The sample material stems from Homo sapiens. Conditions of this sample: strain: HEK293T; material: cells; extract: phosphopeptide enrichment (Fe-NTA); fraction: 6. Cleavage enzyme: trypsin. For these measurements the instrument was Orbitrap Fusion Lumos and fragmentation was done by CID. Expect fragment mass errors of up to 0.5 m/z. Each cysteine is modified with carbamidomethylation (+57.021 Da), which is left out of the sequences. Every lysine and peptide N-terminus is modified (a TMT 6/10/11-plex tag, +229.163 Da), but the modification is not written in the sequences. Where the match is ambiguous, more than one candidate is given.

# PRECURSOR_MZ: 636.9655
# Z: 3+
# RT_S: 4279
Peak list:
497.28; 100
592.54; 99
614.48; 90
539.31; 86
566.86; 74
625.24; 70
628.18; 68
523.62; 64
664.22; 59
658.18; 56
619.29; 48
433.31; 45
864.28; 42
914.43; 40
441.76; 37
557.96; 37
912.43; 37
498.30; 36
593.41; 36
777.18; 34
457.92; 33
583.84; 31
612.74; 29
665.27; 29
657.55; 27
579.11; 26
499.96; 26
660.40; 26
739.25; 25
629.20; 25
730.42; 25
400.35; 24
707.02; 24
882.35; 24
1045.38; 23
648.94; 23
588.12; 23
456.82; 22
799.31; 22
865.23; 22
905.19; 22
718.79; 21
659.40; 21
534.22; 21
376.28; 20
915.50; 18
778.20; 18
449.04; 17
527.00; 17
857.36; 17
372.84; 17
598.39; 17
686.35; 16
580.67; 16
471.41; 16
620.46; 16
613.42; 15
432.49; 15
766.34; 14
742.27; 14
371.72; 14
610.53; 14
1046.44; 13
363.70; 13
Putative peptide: MPNGLDGMSLS(+79.97)PPGAR
Chance of being right: 0.98
Modifications: phosphorylation on S11
Matched intensity: 36%
Cleavages seen: 8 of 15
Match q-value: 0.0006
Neutral mass: 1907.875 Da
Interpreted peaks:
  400.35 y4
  497.28 y5 +P
  664.22 y6 +S(+79.97)
  777.18 y7 +L
  864.28 y8 +S
  432.49 y8 2+
  527.00 y10 2+ +GM
  742.27 b5
  857.36 b6 +D
  914.43 b7 +G
  1045.38 b8 +M
  523.62 b8 2+
  566.86 b9 2+ +S
  707.02 b11 2+ +LS(+79.97)
  614.48 b10-H2O 2+
  665.27 y6 13C
  778.20 y7 13C
  865.23 y8 13C
  915.50 b7 13C
  1046.44 b8 13C